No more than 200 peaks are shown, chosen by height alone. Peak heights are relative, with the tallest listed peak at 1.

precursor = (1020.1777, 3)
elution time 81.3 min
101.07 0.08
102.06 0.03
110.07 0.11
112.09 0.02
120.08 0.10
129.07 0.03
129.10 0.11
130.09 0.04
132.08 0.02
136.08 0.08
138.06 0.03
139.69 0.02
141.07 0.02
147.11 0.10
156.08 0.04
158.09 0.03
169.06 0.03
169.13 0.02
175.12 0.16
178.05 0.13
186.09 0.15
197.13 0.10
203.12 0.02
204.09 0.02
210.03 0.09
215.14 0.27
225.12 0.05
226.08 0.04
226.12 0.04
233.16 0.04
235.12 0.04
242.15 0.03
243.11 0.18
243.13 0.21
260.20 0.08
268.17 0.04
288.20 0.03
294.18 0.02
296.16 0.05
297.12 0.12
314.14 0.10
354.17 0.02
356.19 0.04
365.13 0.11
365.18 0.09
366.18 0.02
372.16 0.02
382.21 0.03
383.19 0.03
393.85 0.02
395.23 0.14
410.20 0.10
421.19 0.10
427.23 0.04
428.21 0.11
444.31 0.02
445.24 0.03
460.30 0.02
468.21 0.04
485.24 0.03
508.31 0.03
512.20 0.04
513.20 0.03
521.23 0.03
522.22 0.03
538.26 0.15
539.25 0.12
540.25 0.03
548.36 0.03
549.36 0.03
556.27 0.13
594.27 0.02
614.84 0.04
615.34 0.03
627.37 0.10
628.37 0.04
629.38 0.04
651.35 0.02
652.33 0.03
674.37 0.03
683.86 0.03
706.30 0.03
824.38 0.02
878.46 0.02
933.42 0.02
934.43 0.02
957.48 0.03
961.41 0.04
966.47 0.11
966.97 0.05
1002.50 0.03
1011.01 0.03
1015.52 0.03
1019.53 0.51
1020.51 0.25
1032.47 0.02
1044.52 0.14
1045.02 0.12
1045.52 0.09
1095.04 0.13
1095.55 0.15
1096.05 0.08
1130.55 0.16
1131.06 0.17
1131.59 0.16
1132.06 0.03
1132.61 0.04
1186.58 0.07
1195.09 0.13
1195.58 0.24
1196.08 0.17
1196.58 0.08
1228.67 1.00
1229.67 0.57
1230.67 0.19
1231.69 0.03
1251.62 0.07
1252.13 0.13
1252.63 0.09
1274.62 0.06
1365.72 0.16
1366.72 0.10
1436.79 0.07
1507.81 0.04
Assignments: 175.12 = y1+ +R | 288.20 = y2+ +L | 548.36 = y4+ +LF | 878.46 = y7+ +NSE | 1228.67 = y11+ | 614.84 = y11++ | 1365.72 = y12+ +H | 1436.79 = y13+ +A | 1507.81 = y14+ +A | 966.47 = y17++ +TC(cam)Y | 1044.52 = y19++ +GV | 1095.04 = y20++ +T | 1130.55 = y21++ +A | 1195.09 = y22++ +E | 1251.62 = y23++ +L | 243.13 = b2+ +EL | 428.21 = b4+ +AN | 556.27 = b5+ +Q | 158.09 = y1-NH3+ | 674.37 = y12-H2O++ | 957.48 = y17-H2O++ | 1186.58 = y22-NH3++ | 225.12 = b2-H2O+ | 296.16 = b3-H2O+ | 410.20 = b4-H2O+ | 538.26 = b5-H2O+ | 539.25 = b5-NH3+ | 651.35 = b6-H2O+ | 652.33 = b6-NH3+ | 1032.47 = b20-NH3++ | 102.06 = a1+ | 215.14 = a2+ | 169.13 = internal-PV-CO | 186.09 = internal-AN | 197.13 = internal-PV | 235.12 = internal-HP | 242.15 = internal-QL | 243.11 = internal-NQ | 314.14 = internal-ANQ | 356.19 = internal-NQL | 427.23 = internal-LANQ | 485.24 = internal-NQLE | 101.07 = immonium Q | 110.07 = immonium H | 112.09 = immonium R-NH3 | 120.08 = immonium F | 136.08 = immonium Y | 549.36 = y4+ isotope | 615.34 = y11++ isotope | 966.97 = y17++ isotope | 1045.02 = y19++ isotope | 1045.52 = y19++ 2nd isotope | 1095.55 = y20++ isotope | 1096.05 = y20++ 2nd isotope | 1131.06 = y21++ isotope | 1195.58 = y22++ isotope | 1196.08 = y22++ 2nd isotope | 1196.58 = y22++ 3rd isotope | 1229.67 = y11+ isotope | 1230.67 = y11+ 2nd isotope | 1252.13 = y23++ isotope | 1252.63 = y23++ 2nd isotope | 1366.72 = y12+ isotope
Hits:
* ELANQLEATGVTC(cam)YAAHPGPVNSELFLR via the M+1 peak	90%
Modifications: carbamidomethylation on C13; Molecular formula: C134H209N37O43S; Calculated mass: 3056.5026 Da; Matched intensity: 68%; Neutral mass: 3057.511 Da (M+1 peak); Order not fixed by the main ion series: E1-L2, A3-N4, G10-V11, T12-Y14, P18-V21, N22-E24, L25-F26

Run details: Origin (species): Homo sapiens. The sample: material: colon tissue; method: LC-MS/MS, Q Exactive HF. Protein cleavage by trypsin. The fragmentation method was HCD.